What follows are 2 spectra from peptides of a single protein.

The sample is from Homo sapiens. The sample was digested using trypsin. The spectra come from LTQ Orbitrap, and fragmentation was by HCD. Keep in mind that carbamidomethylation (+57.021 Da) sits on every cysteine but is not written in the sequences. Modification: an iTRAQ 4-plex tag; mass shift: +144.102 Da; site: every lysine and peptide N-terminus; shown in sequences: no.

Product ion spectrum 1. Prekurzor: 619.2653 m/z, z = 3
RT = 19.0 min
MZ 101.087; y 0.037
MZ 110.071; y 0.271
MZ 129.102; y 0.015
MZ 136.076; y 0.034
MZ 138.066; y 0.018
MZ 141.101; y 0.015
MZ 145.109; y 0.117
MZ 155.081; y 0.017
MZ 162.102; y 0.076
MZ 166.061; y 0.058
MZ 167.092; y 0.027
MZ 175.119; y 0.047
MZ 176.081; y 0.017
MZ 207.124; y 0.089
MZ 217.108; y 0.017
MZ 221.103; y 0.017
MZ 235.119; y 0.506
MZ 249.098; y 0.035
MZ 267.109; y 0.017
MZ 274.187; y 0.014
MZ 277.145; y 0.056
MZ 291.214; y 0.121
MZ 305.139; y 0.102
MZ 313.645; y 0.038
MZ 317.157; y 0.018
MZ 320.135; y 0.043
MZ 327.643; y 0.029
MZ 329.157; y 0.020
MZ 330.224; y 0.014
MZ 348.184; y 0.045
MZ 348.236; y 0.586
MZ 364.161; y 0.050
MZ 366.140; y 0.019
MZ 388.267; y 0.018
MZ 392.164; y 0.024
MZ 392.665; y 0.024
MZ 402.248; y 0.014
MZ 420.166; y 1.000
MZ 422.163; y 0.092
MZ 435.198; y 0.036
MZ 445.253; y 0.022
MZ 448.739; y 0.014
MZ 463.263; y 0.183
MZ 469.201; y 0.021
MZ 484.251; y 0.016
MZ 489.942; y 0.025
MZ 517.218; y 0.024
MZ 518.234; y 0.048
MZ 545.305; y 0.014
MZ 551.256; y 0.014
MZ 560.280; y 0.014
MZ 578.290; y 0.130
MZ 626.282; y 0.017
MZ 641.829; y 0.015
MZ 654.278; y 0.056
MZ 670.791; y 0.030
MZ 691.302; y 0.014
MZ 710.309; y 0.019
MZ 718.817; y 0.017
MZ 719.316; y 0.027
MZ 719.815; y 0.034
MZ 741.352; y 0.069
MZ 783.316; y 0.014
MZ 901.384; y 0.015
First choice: CDPHEATCYDDGK [0.99]
Peak annotations:
MZ 101.087; y 0.037; annotation unknown
MZ 110.071; y 0.271; annotation H immonium
MZ 129.102; y 0.015; annotation unknown
MZ 136.076; y 0.034; annotation Y immonium
MZ 138.066; y 0.018; annotation unknown
MZ 141.101; y 0.015; annotation unknown
MZ 145.109; y 0.117; annotation intact tag
MZ 155.081; y 0.017; annotation unknown
MZ 162.102; y 0.076; annotation unknown
MZ 166.061; y 0.058; annotation unknown
MZ 167.092; y 0.027; annotation unknown
MZ 175.119; y 0.047; annotation unknown
MZ 176.081; y 0.017; annotation unknown
MZ 207.124; y 0.089; annotation int PH-28
MZ 217.108; y 0.017; annotation unknown
MZ 221.103; y 0.017; annotation unknown
MZ 235.119; y 0.506; annotation int PH
MZ 249.098; y 0.035; annotation int HE-18
MZ 267.109; y 0.017; annotation int HE
MZ 274.187; y 0.014; annotation y1-17
MZ 277.145; y 0.056; annotation a1
MZ 291.214; y 0.121; annotation y1
MZ 305.139; y 0.102; annotation b1
MZ 313.645; y 0.038; annotation unknown
MZ 317.157; y 0.018; annotation unknown
MZ 320.135; y 0.043; annotation unknown
MZ 327.643; y 0.029; annotation b4^2
MZ 329.157; y 0.020; annotation unknown
MZ 330.224; y 0.014; annotation y2-18
MZ 348.184; y 0.045; annotation unknown
MZ 348.236; y 0.586; annotation y2
MZ 364.161; y 0.050; annotation int PHE
MZ 366.140; y 0.019; annotation unknown
MZ 388.267; y 0.018; annotation unknown
MZ 392.164; y 0.024; annotation b5^2
MZ 392.665; y 0.024; annotation b5^2+i
MZ 402.248; y 0.014; annotation unknown
MZ 420.166; y 1.000; annotation b2
MZ 422.163; y 0.092; annotation unknown
MZ 435.198; y 0.036; annotation int PHEA
MZ 445.253; y 0.022; annotation y3-18
MZ 448.739; y 0.014; annotation unknown
MZ 463.263; y 0.183; annotation y3
MZ 469.201; y 0.021; annotation b7-18^2
MZ 484.251; y 0.016; annotation unknown
MZ 489.942; y 0.025; annotation unknown
MZ 517.218; y 0.024; annotation b3
MZ 518.234; y 0.048; annotation unknown
MZ 545.305; y 0.014; annotation unknown
MZ 551.256; y 0.014; annotation unknown
MZ 560.280; y 0.014; annotation y4-18
MZ 578.290; y 0.130; annotation y4
MZ 626.282; y 0.017; annotation a4
MZ 641.829; y 0.015; annotation unknown
MZ 654.278; y 0.056; annotation b4
MZ 670.791; y 0.030; annotation unknown
MZ 691.302; y 0.014; annotation unknown
MZ 710.309; y 0.019; annotation unknown
MZ 718.817; y 0.017; annotation y11^2
MZ 719.316; y 0.027; annotation y11^2+i
MZ 719.815; y 0.034; annotation y11^2+2i
MZ 741.352; y 0.069; annotation y5
MZ 783.316; y 0.014; annotation b5
MZ 901.384; y 0.015; annotation y6

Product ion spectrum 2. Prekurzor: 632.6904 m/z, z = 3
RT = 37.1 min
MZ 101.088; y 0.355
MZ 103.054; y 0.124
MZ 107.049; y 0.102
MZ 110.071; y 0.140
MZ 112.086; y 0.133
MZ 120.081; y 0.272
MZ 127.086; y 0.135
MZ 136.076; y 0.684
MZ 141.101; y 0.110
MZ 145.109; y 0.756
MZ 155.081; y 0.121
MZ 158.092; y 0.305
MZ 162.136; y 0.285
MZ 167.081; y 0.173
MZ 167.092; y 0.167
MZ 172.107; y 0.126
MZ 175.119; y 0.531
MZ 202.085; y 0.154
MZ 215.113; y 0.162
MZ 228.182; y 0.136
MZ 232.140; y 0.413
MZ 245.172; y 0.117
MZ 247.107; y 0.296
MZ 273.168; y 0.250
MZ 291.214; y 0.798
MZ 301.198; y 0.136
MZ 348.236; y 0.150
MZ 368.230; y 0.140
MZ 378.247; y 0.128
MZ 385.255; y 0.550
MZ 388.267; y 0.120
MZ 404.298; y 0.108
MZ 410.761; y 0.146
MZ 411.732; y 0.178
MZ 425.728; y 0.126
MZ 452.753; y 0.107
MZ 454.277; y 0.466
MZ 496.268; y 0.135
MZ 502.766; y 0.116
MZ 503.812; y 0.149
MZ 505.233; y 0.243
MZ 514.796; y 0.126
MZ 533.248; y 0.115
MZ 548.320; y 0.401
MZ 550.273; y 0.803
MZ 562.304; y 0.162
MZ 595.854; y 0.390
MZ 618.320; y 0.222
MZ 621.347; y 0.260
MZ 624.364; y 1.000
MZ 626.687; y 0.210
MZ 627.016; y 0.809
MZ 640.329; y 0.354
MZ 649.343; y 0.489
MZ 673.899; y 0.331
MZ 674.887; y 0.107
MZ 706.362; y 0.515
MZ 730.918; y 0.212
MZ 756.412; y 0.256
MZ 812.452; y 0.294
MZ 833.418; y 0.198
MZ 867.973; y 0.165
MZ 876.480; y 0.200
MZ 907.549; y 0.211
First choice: QYNVGPSVSKYPLR [0.99]
Peak annotations:
MZ 101.088; y 0.355; annotation unknown
MZ 103.054; y 0.124; annotation unknown
MZ 107.049; y 0.102; annotation unknown
MZ 110.071; y 0.140; annotation unknown
MZ 112.086; y 0.133; annotation R-17 immonium
MZ 120.081; y 0.272; annotation unknown
MZ 127.086; y 0.135; annotation int GP-28
MZ 136.076; y 0.684; annotation Y immonium
MZ 141.101; y 0.110; annotation unknown
MZ 145.109; y 0.756; annotation intact tag
MZ 155.081; y 0.121; annotation int GP
MZ 158.092; y 0.305; annotation y1-17
MZ 162.136; y 0.285; annotation unknown
MZ 167.081; y 0.173; annotation unknown
MZ 167.092; y 0.167; annotation unknown
MZ 172.107; y 0.126; annotation unknown
MZ 175.119; y 0.531; annotation y1
MZ 202.085; y 0.154; annotation unknown
MZ 215.113; y 0.162; annotation unknown
MZ 228.182; y 0.136; annotation unknown
MZ 232.140; y 0.413; annotation unknown
MZ 245.172; y 0.117; annotation a1
MZ 247.107; y 0.296; annotation unknown
MZ 273.168; y 0.250; annotation b1
MZ 291.214; y 0.798; annotation unknown
MZ 301.198; y 0.136; annotation unknown
MZ 348.236; y 0.150; annotation unknown
MZ 368.230; y 0.140; annotation y3-17
MZ 378.247; y 0.128; annotation unknown
MZ 385.255; y 0.550; annotation y3
MZ 388.267; y 0.120; annotation unknown
MZ 404.298; y 0.108; annotation unknown
MZ 410.761; y 0.146; annotation y5^2
MZ 411.732; y 0.178; annotation unknown
MZ 425.728; y 0.126; annotation unknown
MZ 452.753; y 0.107; annotation unknown
MZ 454.277; y 0.466; annotation y6^2
MZ 496.268; y 0.135; annotation unknown
MZ 502.766; y 0.116; annotation unknown
MZ 503.812; y 0.149; annotation y7^2
MZ 505.233; y 0.243; annotation unknown
MZ 514.796; y 0.126; annotation unknown
MZ 533.248; y 0.115; annotation b3-17
MZ 548.320; y 0.401; annotation y4
MZ 550.273; y 0.803; annotation b3
MZ 562.304; y 0.162; annotation unknown
MZ 595.854; y 0.390; annotation y9^2
MZ 618.320; y 0.222; annotation unknown
MZ 621.347; y 0.260; annotation a4
MZ 624.364; y 1.000; annotation y10^2
MZ 626.687; y 0.210; annotation parent-18^3
MZ 627.016; y 0.809; annotation parent-17^3
MZ 640.329; y 0.354; annotation unknown
MZ 649.343; y 0.489; annotation b4
MZ 673.899; y 0.331; annotation y11^2
MZ 674.887; y 0.107; annotation unknown
MZ 706.362; y 0.515; annotation b5
MZ 730.918; y 0.212; annotation y12^2
MZ 756.412; y 0.256; annotation b11^2
MZ 812.452; y 0.294; annotation y13^2
MZ 833.418; y 0.198; annotation unknown
MZ 867.973; y 0.165; annotation unknown
MZ 876.480; y 0.200; annotation unknown
MZ 907.549; y 0.211; annotation y6

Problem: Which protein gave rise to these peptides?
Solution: Fibronectin (FN1, P02751).